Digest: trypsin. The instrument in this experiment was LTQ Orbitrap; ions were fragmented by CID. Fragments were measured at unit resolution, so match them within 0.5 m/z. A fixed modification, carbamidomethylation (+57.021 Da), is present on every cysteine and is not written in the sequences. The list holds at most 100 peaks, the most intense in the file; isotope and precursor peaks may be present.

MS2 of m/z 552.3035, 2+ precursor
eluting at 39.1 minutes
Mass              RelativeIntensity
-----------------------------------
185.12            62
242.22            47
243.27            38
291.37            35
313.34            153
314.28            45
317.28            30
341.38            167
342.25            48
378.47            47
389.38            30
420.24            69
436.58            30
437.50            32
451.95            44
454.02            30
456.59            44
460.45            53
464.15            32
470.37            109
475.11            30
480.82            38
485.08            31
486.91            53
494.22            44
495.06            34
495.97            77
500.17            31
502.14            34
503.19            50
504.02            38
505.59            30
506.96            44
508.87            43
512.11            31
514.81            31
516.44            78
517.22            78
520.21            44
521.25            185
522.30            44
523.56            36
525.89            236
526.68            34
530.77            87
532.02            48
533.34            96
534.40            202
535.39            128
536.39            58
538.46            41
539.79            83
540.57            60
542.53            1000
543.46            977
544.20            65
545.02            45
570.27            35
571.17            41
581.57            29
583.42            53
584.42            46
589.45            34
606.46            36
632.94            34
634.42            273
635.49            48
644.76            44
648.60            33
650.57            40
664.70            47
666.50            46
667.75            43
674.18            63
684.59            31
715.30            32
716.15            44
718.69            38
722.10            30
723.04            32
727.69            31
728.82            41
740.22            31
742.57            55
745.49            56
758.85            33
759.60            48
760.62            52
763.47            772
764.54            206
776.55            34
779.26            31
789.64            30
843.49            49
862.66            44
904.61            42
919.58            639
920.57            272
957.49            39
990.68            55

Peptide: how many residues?
Residues: 11.

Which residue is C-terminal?
K, that is, lysine.

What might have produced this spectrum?
LAGVELTESGK (prob. 99%)

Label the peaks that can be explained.
763.47 [y7] | 919.58 [y9] | 634.42 [y6] | 920.57 [y9 iso1] | 764.54 [y7 iso1] | 521.25 [y5] | 341.38 [b4] | 313.34 [a4] | 470.37 [b5] | 420.24 [y4] | 185.12 [b2] | 745.49 [y7-H2O] | 990.68 [y10] | 583.42 [b6] | 635.49 [y6 iso1] | 242.22 [b3] | 666.50 [b7-H2O] | 522.30 [y5 iso1] | 957.49 [b10]

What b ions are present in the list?
b2, b3, b4, b5, b6 and b10.